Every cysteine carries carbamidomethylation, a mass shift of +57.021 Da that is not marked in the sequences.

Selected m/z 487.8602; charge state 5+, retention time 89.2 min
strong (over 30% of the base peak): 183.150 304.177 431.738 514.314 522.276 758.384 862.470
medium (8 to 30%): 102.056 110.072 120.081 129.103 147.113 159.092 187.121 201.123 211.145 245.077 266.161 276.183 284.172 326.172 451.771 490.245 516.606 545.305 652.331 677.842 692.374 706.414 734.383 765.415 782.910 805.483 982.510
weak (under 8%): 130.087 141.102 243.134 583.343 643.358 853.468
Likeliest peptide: RFPLEDIPLDEKEAAQWLHK
Reliability: very high, 99%
Also possible: none close
Calculated monoisotopic mass: 2434.2645 Da
Error: +0.1 ppm
Bond coverage: 11 of 19
Source protein: 1-acyl-sn-glycerol-3-phosphate acyltransferase gamma (AGPAT3, Q9NRZ7)
Measured neutral mass: 2434.265 Da
Residues the ladder does not order: R1-F2, P3-L4, D10-K12, A14-L18
Identified fragments: 102.056 [imm E]; 110.072 [imm H]; 120.081 [imm F]; 129.103 [y1-H2O]; 130.087 [y1-NH3]; 147.113 [y1]; 159.092 [imm W]; 183.150 [int PL-CO]; 211.145 [int PL]; 243.134 [int LE]; 245.077 [int ED]; 266.161 [y2-H2O]; 276.183 [a2]; 284.172 [y2]; 304.177 [b2]; 326.172 [int DIP]; 514.314 [b4]; 522.276 [y13(3+)]; 643.358 [b5]; 677.842 [y11(2+)]; 734.383 [y12(2+)]; 758.384 [b6]; 782.910 [y13(2+)]; 853.468 [y7]; 982.510 [y8]

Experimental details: organism=Homo sapiens. Experimental condition: material: bladder tissue; method: LC-MS/MS, Q Exactive HF. The digesting enzyme was trypsin. Fragmentation = HCD.